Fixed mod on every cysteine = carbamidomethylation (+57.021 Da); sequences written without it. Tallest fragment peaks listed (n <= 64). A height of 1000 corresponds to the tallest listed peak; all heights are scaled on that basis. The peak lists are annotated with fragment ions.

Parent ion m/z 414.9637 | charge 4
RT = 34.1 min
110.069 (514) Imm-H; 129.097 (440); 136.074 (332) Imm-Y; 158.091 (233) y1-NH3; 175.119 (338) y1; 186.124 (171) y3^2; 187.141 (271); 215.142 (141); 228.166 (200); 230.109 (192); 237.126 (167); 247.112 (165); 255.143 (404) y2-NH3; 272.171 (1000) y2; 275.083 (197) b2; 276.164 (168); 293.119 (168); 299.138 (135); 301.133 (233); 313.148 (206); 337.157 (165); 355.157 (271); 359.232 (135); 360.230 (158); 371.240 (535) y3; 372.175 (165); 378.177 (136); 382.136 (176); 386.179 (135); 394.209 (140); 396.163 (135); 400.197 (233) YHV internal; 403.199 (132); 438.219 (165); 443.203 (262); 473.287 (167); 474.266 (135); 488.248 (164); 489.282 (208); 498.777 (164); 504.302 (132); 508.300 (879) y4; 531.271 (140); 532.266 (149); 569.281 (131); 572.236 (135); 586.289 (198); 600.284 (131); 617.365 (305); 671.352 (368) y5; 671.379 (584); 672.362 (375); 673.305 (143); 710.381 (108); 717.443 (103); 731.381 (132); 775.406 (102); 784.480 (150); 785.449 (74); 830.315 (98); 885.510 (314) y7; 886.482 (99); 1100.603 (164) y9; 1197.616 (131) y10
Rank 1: NCGKPSQTLYHVPR
Probability: 99%
Modified residues: only the fixed ones; Molecular formula: C71H113N23O21S; Precursor error: +3.3 ppm; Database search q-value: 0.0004

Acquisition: Organism(s): Arabidopsis thaliana. Proteins were proteolysed with trypsin.